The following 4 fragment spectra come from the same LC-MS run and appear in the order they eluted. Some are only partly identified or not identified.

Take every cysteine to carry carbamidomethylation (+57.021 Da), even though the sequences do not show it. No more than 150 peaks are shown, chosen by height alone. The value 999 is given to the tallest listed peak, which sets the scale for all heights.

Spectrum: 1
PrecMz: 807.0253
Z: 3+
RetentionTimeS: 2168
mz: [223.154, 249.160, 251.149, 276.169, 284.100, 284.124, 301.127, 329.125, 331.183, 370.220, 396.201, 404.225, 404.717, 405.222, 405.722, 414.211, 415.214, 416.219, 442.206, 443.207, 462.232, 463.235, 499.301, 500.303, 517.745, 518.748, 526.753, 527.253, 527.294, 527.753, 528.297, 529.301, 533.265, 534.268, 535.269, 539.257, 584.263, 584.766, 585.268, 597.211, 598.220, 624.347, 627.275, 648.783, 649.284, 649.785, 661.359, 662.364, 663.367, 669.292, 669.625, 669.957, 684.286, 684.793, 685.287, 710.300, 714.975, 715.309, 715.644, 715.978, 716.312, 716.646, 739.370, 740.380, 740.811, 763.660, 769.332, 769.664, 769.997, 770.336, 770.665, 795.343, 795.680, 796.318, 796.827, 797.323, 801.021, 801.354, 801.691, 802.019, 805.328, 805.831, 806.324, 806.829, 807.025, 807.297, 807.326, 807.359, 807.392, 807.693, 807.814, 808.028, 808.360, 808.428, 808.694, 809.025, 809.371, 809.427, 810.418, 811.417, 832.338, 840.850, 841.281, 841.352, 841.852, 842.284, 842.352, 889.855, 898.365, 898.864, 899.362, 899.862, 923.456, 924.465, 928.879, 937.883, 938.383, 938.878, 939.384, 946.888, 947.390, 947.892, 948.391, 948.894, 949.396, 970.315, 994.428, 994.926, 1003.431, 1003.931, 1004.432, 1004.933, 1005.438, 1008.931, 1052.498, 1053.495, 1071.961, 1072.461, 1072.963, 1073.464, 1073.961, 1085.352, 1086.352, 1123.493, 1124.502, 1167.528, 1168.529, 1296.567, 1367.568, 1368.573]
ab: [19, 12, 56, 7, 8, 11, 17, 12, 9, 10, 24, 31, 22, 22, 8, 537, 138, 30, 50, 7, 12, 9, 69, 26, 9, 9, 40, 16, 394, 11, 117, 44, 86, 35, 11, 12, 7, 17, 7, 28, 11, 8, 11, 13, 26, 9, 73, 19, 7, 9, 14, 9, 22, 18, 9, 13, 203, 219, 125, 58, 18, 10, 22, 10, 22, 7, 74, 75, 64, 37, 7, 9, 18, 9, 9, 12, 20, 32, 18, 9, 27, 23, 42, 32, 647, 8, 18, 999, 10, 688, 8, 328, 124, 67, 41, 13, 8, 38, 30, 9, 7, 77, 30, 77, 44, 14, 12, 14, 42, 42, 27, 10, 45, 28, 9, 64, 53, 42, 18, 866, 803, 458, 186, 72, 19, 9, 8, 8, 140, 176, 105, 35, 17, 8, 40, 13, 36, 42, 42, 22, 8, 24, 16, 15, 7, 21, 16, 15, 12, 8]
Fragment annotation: y2 = 276.169, y3 = 404.225, y4 = 533.265, y5 = 661.359, y5++ = 331.183, y6++ = 404.717, y7 = 923.456, y7++ = 462.232, y8 = 1052.498, y8++ = 526.753, y9 = 1167.528, y9++ = 584.263, y10 = 1296.567, y10++ = 648.783, y12++ = 740.811, y13++ = 805.328, y14++ = 840.850, y15++ = 898.365, y16++ = 946.888, y17++ = 1003.431, y17+++ = 669.292, y18++ = 1071.961, y18+++ = 714.975, y19+++ = 769.332, b3 = 414.211, b4 = 527.294, b5 = 624.347, b6 = 739.370, b7 = 810.418, b10 = 1123.493, b12 = 1367.568, b12++ = 684.286, y8-H2O++ = 517.745, y13-H2O++ = 796.318, y14-NH3++ = 832.338, y15-NH3++ = 889.855, y16-H2O++ = 937.883, y17-H2O++ = 994.428, b3-H2O = 396.201, b14-H2O++ = 797.323, a2 = 249.160, a4 = 499.301, p-H2O+++ = 801.021, p-NH3+++ = 801.354, p+++ = 807.025, int. HL-CO = 223.154, int. HL = 251.149, int. PDA = 284.124, int. YH = 301.127, int. PDAES(-h2o)D = 597.211, y6++ isotope = 405.222, y6++ 2nd isotope = 405.722, b3 isotope = 415.214, b3 2nd isotope = 416.219, a4 isotope = 500.303, y8++ isotope = 527.253, y8++ 2nd isotope = 527.753, b4 isotope = 528.297, b4 2nd isotope = 529.301, y4 isotope = 534.268, y4 2nd isotope = 535.269, int. PDAES(-h2o)D isotope = 598.220, y5 isotope = 662.364, y5 2nd isotope = 663.367, y17+++ isotope = 669.625, y17+++ 2nd isotope = 669.957, b12++ isotope = 684.793, y18+++ isotope = 715.309, y18+++ 2nd isotope = 715.644, y18+++ 3rd isotope = 715.978, b6 isotope = 740.380, y19+++ isotope = 769.664, y19+++ 2nd isotope = 769.997, y19+++ 3rd isotope = 770.336, p-NH3+++ isotope = 801.691, p-NH3+++ 2nd isotope = 802.019, y13++ isotope = 805.831, p+++ isotope = 807.359, p+++ 2nd isotope = 807.693, p+++ 3rd isotope = 808.028, b7 isotope = 811.417, y14++ isotope = 841.352, y14++ 2nd isotope = 841.852, y14++ 3rd isotope = 842.352, y15++ isotope = 898.864, y15++ 2nd isotope = 899.362, y15++ 3rd isotope = 899.862, y7 isotope = 924.465, y16-H2O++ isotope = 938.383, y16-H2O++ 2nd isotope = 938.878, y16-H2O++ 3rd isotope = 939.384, y16++ isotope = 947.390, y16++ 2nd isotope = 947.892, y16++ 3rd isotope = 948.391, y17-H2O++ isotope = 994.926, y17++ isotope = 1003.931, y17++ 2nd isotope = 1004.432, y17++ 3rd isotope = 1004.933, y8 isotope = 1053.495, y18++ isotope = 1072.461, y18++ 2nd isotope = 1072.963, y18++ 3rd isotope = 1073.464, b10 isotope = 1124.502, y9 isotope = 1168.529, b12 isotope = 1368.573
Suggested sequence: IYHLPDAES(-h2o)DEDEDFKEQTR (0.70); or IYHLPDAESD(-h2o)EDEDFKEQTR (0.15)
From protein: Septin-2 (SEPTIN2, Q15019)
Protein's organism: Homo sapiens
Neutral mass: 2418.054 Da

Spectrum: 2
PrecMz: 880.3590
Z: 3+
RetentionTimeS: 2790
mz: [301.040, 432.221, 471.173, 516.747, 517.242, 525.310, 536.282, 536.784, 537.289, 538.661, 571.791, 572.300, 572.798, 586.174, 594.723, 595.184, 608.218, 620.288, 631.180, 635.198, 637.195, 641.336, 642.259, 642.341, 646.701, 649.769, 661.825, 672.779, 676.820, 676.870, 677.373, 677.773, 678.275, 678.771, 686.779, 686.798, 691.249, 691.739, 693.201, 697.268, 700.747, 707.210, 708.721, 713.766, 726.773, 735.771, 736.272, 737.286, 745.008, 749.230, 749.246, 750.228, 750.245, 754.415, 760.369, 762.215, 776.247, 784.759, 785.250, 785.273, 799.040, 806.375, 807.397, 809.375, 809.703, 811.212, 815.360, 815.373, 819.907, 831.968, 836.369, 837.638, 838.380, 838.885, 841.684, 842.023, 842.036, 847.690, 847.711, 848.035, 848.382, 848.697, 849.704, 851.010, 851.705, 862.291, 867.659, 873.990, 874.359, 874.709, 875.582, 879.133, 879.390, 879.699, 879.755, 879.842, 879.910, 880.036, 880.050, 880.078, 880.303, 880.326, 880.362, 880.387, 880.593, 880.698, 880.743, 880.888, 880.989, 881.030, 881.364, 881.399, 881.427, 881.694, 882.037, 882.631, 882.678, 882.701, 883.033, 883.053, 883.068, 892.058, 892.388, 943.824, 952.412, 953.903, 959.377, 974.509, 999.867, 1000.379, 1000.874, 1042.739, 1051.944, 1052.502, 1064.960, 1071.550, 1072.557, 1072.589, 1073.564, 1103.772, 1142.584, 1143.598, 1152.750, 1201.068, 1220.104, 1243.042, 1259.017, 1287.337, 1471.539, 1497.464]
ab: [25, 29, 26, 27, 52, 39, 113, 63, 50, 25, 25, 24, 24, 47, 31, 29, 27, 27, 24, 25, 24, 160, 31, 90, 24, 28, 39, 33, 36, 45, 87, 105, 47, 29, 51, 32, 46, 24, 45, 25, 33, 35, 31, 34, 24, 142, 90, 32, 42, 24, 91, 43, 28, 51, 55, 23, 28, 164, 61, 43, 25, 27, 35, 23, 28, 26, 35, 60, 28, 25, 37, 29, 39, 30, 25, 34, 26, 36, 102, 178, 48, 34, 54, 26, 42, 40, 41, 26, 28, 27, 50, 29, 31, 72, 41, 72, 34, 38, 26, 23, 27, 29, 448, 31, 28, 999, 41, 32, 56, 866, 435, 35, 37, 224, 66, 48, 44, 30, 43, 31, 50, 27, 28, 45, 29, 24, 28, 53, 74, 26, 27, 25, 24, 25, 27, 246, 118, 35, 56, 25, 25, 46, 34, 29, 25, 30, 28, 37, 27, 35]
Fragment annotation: y5 = 641.336, y6 = 754.415, y8 = 974.509, y9 = 1071.550, y9++ = 536.282, y10 = 1142.584, y10++ = 571.791, y12++ = 676.870, y15++ = 819.907, b10 = 1287.337, b12 = 1497.464, b12++ = 749.246, b13++ = 784.759, b17++ = 999.867, b5-H3PO4 = 608.218, b10-H3PO4++ = 595.184, b13-H3PO4++ = 735.771, b13-NH3++ = 776.247, p-H3PO4+++ = 847.711, p-H2O+++ = 874.359, p+++ = 880.362, y9++ isotope = 536.784, y9++ 2nd isotope = 537.289, y5 isotope = 642.341, b13-H3PO4++ isotope = 736.272, p+++ isotope = 880.698, y9 isotope = 1072.557, y9 2nd isotope = 1073.564
Suggested sequence: RSQS(ph)S(ph)S(ph)QGDNPLAPGYLPPHYK (0.35); or RS(ph)QSS(ph)S(ph)QGDNPLAPGYLPPHYK (0.25); or RS(ph)QS(ph)SS(ph)QGDNPLAPGYLPPHYK (0.20); or something unlisted (0.20)
Neutral mass: 2638.055 Da

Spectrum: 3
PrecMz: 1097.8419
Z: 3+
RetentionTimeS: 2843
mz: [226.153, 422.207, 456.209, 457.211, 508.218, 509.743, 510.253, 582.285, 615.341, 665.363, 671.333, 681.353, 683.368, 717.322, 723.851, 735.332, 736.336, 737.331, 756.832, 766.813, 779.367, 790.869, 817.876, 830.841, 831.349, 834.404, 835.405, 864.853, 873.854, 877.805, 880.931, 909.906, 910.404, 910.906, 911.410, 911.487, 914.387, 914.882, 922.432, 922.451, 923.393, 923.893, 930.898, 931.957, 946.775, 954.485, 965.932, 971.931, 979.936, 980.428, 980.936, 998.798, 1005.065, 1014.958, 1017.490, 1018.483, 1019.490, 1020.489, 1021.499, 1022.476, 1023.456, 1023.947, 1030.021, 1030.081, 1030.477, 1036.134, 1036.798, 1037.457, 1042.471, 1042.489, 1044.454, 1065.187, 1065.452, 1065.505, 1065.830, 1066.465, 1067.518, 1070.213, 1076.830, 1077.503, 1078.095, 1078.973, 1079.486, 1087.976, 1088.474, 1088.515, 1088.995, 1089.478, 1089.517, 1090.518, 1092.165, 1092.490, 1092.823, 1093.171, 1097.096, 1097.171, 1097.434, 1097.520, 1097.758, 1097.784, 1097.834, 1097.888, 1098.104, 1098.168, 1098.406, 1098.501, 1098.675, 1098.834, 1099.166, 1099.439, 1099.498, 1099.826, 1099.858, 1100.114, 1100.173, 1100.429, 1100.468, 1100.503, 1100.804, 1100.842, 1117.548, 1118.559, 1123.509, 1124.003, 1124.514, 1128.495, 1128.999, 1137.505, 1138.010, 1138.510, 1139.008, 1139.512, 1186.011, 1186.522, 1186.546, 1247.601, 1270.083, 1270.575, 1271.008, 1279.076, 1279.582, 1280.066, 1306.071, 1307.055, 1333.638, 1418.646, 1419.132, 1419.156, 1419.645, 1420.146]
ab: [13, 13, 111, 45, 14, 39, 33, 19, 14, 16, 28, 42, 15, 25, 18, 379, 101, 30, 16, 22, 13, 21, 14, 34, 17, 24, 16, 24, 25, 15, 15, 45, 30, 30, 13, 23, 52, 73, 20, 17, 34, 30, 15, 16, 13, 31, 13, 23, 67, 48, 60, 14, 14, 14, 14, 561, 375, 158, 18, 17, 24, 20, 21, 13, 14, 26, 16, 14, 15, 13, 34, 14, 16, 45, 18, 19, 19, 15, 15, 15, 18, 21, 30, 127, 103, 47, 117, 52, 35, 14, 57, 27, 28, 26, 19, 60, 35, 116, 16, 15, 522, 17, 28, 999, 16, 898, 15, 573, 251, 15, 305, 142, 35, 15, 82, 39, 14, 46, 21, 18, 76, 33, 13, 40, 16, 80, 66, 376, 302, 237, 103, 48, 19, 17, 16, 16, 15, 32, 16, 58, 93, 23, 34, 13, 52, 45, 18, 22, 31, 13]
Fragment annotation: no ion series assigned
Suggested sequence: not identified
Neutral mass: 3290.504 Da

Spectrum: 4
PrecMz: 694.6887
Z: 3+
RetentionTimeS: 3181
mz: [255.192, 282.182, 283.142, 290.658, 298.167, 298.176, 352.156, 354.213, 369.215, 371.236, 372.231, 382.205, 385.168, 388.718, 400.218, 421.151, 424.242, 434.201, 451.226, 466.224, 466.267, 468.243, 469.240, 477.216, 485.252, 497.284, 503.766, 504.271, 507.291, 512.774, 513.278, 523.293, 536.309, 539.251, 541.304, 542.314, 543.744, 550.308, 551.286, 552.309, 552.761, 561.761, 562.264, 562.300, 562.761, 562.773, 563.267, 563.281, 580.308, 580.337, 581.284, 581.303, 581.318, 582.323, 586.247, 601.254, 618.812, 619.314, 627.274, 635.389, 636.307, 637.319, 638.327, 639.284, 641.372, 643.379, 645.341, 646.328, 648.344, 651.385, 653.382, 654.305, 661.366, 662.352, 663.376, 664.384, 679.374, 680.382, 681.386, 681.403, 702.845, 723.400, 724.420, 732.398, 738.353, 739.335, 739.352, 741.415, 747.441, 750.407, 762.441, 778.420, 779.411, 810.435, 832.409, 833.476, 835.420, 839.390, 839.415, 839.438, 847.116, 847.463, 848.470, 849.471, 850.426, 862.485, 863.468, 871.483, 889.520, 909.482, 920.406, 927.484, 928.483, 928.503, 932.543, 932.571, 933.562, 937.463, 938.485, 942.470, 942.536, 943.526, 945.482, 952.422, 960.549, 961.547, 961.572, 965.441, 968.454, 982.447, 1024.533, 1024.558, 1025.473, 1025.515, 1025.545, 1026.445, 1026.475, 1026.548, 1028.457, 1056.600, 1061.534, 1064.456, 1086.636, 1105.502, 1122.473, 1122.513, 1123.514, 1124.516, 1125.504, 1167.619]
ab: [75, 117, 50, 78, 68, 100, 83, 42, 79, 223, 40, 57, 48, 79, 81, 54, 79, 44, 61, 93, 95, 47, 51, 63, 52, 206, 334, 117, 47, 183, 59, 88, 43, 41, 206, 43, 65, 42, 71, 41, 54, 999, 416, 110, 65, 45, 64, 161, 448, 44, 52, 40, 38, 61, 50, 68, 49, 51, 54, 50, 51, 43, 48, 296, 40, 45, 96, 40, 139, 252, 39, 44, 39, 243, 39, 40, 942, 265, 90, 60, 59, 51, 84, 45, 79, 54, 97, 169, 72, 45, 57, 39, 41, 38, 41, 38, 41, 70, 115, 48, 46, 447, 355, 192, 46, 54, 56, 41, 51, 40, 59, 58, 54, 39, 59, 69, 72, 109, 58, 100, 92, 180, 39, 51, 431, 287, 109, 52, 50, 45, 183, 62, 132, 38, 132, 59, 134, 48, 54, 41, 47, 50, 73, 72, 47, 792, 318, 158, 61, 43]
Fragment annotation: y3 = 371.236, y5 = 639.284, y6 = 738.353, y7 = 839.390, y8 = 968.454, y9 = 1025.473, y10 = 1122.513, y10++ = 561.761, b3 = 298.176, b5 = 466.267, b6 = 580.308, b7 = 679.374, b9 = 847.463, b10 = 960.549, y3-NH3 = 354.213, y5-H3PO4 = 541.304, y7-H3PO4 = 741.415, y9-H3PO4 = 927.484, y10-H3PO4 = 1024.533, y10-NH3 = 1105.502, y10-H3PO4++ = 512.774, y10-H2O++ = 552.761, y16-H2O++ = 835.420, b6-H2O = 562.300, b6-NH3 = 563.281, b7-H2O = 661.366, b7-NH3 = 662.352, b10-H2O = 942.536, b10-NH3 = 943.526, a6 = 552.309, a7 = 651.385, int. PAL = 282.182, int. PAN = 283.142, int. LSPA = 369.215, int. PANV = 382.205, int. PGET = 385.168, y10-H3PO4++ isotope = 513.278, y10++ isotope = 562.264, y10++ 2nd isotope = 562.761, y10++ 3rd isotope = 563.267, b7 isotope = 680.382, b7 2nd isotope = 681.386, b9 isotope = 848.470, b9 2nd isotope = 849.471, y9-H3PO4 isotope = 928.483, b10 isotope = 961.547, y10 isotope = 1123.514, y10 2nd isotope = 1124.516
Suggested sequence: PLSPANVPALPGETVTS(ph)PVR (0.85); or PLSPANVPALPGETVT(ph)SPVR (0.10)
PTMs: phosphorylation on S17
Bonds covered: 12 of 19
From protein: MICAL-like protein 2 (MICALL2, Q8IY33)
Protein's organism: Homo sapiens
Neutral mass: 2081.044 Da

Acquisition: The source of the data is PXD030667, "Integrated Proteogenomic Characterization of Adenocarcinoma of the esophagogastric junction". The sample under study is from Homo sapiens. The digestion used trypsin. The data come from autoflex.